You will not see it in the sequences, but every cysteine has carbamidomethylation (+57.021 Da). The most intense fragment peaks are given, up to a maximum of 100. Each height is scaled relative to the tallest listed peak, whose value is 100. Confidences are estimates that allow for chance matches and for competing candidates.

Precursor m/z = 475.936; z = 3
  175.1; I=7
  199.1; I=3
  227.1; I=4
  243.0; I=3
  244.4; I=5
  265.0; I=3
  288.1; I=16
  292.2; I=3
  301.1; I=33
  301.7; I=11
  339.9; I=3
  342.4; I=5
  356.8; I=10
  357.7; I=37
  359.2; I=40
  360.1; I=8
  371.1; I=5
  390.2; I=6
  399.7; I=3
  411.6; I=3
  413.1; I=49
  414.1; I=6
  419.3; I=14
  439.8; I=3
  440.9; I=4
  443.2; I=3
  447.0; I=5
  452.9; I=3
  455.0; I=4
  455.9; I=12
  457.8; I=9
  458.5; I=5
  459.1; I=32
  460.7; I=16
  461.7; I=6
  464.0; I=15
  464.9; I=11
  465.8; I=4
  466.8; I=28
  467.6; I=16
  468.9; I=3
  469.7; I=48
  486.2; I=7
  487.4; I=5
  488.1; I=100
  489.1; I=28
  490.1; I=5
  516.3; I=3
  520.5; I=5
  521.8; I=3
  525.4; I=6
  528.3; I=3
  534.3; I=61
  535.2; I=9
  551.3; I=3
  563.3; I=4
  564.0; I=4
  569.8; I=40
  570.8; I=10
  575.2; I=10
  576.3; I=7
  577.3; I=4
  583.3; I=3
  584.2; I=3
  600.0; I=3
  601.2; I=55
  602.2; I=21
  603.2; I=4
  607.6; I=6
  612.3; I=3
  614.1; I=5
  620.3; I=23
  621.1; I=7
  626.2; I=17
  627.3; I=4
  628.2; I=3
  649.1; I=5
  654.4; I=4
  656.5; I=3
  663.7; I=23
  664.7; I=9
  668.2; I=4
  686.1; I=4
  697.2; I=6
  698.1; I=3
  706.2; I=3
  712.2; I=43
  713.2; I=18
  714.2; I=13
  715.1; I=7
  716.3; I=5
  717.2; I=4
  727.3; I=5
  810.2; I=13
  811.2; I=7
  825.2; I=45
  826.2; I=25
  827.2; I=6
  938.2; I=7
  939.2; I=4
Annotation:
y2: 288.1
y3: 359.2
y4: 488.1
y5: 601.2
y5²⁺: 301.1
y6²⁺: 357.7
b3: 371.1
b4: 486.2
b6: 712.2
b6²⁺: 356.8
b7: 825.2
b7²⁺: 413.1
b8²⁺: 469.7
b9²⁺: 534.3
b10²⁺: 569.8
b11²⁺: 626.2
b8-H2O²⁺: 460.7
y3 iso1: 360.1
y4 iso1: 489.1
y5 iso1: 602.2
b6 iso1: 713.2
b7 iso1: 826.2
Interpretation: KIEDPELLEAIR
Confidence: firm
Molecular formula: C63H108N16O21
Share of listed intensity explained: 58%
Cleavages seen: 8 of 11
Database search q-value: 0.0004
Source protein: Uncharacterized protein (KP509_01G055000, A0A8T2VD55)
Species: Ceratopteris richardii
Neutral mass: 1424.786 Da
Residues whose order the peaks leave open: K1-E3, P5-E6

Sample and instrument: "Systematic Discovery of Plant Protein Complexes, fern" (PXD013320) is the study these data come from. Species of origin: Ceratopteris richardii. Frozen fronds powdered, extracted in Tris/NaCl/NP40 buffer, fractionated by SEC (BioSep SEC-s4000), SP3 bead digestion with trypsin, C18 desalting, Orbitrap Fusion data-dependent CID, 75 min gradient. Experimental condition: run type: fraction series; material: frond extract; extract: native extract, size exclusion chromatography. Proteolysis was carried out with trypsin. Instrument of acquisition: Orbitrap Fusion. Fragment tolerance: 0.5 m/z.